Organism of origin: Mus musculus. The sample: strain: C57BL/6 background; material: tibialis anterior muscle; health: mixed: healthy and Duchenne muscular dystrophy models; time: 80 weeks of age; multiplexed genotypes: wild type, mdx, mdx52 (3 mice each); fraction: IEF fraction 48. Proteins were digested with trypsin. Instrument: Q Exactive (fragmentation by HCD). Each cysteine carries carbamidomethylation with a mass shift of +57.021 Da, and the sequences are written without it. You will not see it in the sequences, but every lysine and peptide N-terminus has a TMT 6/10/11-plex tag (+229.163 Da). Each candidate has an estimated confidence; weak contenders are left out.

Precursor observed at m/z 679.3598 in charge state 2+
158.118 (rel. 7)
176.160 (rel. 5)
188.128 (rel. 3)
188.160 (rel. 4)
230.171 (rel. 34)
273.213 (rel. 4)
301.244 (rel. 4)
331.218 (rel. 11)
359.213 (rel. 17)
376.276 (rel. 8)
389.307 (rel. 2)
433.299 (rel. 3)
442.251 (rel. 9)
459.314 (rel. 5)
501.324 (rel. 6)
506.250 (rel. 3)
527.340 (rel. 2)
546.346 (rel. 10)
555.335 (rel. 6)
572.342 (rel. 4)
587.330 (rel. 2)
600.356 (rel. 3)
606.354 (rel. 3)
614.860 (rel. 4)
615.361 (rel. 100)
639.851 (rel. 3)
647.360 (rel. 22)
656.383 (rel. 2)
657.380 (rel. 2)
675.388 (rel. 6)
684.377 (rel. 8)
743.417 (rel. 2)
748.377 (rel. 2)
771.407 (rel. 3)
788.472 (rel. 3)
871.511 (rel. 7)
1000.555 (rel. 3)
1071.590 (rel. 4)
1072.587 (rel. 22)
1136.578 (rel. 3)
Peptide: EM[+15.9949]IESM[+15.9949]K
Estimated probability: 90%
Alternatives: none
Modified residues: oxidation on M2 and oxidation on M6 | Elemental formula: C51[13C]8H102N10[15N]2O19S2 | Theoretical neutral mass: 1356.7035 Da | Mass error: +1.2 ppm | Matched intensity: 42% | Backbone bonds with an ion: 4 of 6 | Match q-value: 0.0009 | Measured neutral mass: 1356.705 Da
Peak identities:
230.171 intact tag
647.360 prec-CH4SO++
359.213 b(1)
331.218 a(1)
546.346 y(3)-CH4SO
442.251 b(2)-CH4SO
376.276 y(1)
684.377 b(4)-CH4SO
675.388 y(4)-CH4SO
555.335 b(3)-CH4SO
459.314 y(2)-CH4SO
788.472 y(5)-CH4SO
771.407 b(5)-CH4SO
506.250 b(2)
748.377 b(4)